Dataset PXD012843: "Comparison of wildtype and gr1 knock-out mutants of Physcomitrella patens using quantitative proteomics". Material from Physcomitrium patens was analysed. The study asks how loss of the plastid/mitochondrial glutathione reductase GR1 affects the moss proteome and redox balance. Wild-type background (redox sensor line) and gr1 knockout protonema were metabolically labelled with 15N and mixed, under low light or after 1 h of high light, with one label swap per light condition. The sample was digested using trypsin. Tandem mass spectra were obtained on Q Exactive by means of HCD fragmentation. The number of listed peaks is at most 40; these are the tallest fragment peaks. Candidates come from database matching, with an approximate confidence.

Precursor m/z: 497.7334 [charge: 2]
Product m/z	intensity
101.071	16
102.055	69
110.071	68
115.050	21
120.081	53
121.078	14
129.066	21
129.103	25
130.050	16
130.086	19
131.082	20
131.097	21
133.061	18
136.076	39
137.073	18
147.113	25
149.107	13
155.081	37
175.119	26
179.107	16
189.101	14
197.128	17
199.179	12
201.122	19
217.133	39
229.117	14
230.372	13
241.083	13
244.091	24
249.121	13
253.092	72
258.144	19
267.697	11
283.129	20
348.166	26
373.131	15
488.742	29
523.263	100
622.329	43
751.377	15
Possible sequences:
1) GGEEVGGSFR | firm, 99%
Modified residues: none
Formula: C41H63N13O16
Theoretical neutral mass: 993.4516 Da
Share of listed intensity explained: 34%
Bonds covered: 5 of 9
Protein match: Protein LOW PSII ACCUMULATION 1, chloroplastic (LOC112294883, A9SDQ5)
Species: Physcomitrium patens
Residues the ladder does not order: G6-F9
Matched peaks: y1 = 175.119, y5 = 523.263, y6 = 622.329, y7 = 751.377, b2 = 115.050, b3 = 244.091, b4 = 373.131, immonium E = 102.055, immonium F = 120.081